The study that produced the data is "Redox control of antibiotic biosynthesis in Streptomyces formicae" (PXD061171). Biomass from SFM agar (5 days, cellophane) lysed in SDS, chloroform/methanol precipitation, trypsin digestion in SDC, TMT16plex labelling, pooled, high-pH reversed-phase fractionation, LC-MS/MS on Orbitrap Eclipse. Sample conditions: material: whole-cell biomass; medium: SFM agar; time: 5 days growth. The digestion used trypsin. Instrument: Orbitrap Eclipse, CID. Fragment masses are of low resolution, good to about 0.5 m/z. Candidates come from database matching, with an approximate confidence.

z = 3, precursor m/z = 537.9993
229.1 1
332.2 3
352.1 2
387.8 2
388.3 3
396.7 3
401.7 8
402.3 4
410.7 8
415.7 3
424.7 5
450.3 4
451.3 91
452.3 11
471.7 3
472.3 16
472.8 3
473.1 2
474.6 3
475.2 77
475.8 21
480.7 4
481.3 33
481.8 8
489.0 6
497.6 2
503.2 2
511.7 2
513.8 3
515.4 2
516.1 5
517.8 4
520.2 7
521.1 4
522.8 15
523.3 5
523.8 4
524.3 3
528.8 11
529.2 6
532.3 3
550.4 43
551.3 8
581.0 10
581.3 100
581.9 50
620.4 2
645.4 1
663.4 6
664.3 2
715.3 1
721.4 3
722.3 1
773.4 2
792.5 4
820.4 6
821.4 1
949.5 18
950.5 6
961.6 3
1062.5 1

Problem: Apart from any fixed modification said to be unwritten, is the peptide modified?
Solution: Yes - a TMTpro tag on the N-terminus and a TMTpro tag on K9.

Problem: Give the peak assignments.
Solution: y1 = 451.3, y2 = 550.4, y3 = 663.4, y3^2 = 332.2, y4 = 792.5, y4^2 = 396.7, b3 = 620.4, b4 = 721.4, b5 = 820.4, b5^2 = 410.7, b6 = 949.5, b6^2 = 475.2, b7 = 1062.5, b8^2 = 581.3, b2-H2O = 503.2, b5-H2O^2 = 401.7, b7-H2O^2 = 522.8, y1 iso1 = 452.3, y2 iso1 = 551.3, y3 iso1 = 664.3, b4 iso1 = 722.3, b5 iso1 = 821.4, b6 iso1 = 950.5

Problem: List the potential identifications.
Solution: [+304.2071]-SEVTVELVK[+304.2071]
ID confidence: 99%
Other candidates: n/a

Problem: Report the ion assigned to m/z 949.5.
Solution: That's b6 at m/z 949.5, in other words the first 6 residues (SEVTVE), charge 1+.

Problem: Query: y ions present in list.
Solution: y1, y2, y3 and y4.

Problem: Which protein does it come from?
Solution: Flavin-dependent thymidylate synthase (thyX, A0A291QGQ0), residues 15 to 23.

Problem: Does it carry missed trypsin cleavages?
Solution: Zero missed sites.